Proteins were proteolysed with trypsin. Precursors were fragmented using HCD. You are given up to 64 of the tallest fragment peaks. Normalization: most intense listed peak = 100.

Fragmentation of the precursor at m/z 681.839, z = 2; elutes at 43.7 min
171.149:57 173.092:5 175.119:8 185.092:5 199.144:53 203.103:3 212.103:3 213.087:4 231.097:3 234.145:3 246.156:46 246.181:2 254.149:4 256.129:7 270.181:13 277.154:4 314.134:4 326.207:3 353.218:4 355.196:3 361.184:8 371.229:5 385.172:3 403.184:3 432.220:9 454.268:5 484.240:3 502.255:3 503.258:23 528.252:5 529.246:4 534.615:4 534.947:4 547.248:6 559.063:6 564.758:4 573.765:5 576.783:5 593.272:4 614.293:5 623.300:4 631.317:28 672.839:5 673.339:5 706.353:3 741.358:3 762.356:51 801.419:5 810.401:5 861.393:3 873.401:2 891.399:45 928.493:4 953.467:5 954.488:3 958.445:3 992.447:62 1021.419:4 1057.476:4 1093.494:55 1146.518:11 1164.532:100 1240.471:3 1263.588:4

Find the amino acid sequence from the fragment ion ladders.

The precursor ion at m/z 681.839 carries charge 2+, so its neutral mass is 1361.663 Da.

y ions: C-terminus first, starting mass water plus a proton (19.018):
y1 175.119: +156.101 = R
y2 246.156: +71.037 = A
y3 361.184: +115.028 = D
y4 432.220: +71.036 = A
y5 503.258: +71.038 = A
y6 631.317: +128.059 = Q
y7 762.356: +131.039 = M
y8 891.399: +129.043 = maybe E
y9 992.447: +101.048 = T
y10 1093.494: +101.047 = T
y11 1164.532: +71.038 = A
What is left from the last y ion to MH+: 198.14 = maybe V + V

b series read N-terminus first; origin at a proton (1.007):
b2 199.144: +198.137 = maybe V + V
b3 270.181: +71.037 = A
b4 371.229: +101.048 = T

Sequence with mass gaps: {198.137}ATT{129.043}MQAADAR.

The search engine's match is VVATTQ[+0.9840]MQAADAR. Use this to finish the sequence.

- VV: calculated 198.137, observed 198.137
- Q[+0.9840]: calculated 129.043, observed 129.043
The whole peptide comes to 1361.661 Da, against 1361.663 measured.

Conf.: very high
Peaks accounted for: y11+ 1164.53, y9+ 992.45, a2+ 171.15, y10+ 1093.49, b2+ 199.14, y7+ 762.36, y2+ 246.16, y8+ 891.40, y6+ 631.32, y5+ 503.26, b3+ 270.18, y11-H2O+ 1146.52, y4+ 432.22, y1+ 175.12, y3+ 361.18, y10++ 547.25, y11-H2O++ 573.77, b5-H2O+ 454.27, internal-AT 173.09, b4+ 371.23, internal-TT-H2O 185.09, precursor-H2O++ isotope 673.34, y6-NH3+ 614.29, precursor-H2O++ 672.84, y12-H2O++ 623.30, b4-H2O+ 353.22, internal-TQ[+0.9840]-H2O 213.09, internal-ATTQ[+0.9840] 403.18, internal-TQ[+0.9840] 231.10, internal-TT 203.10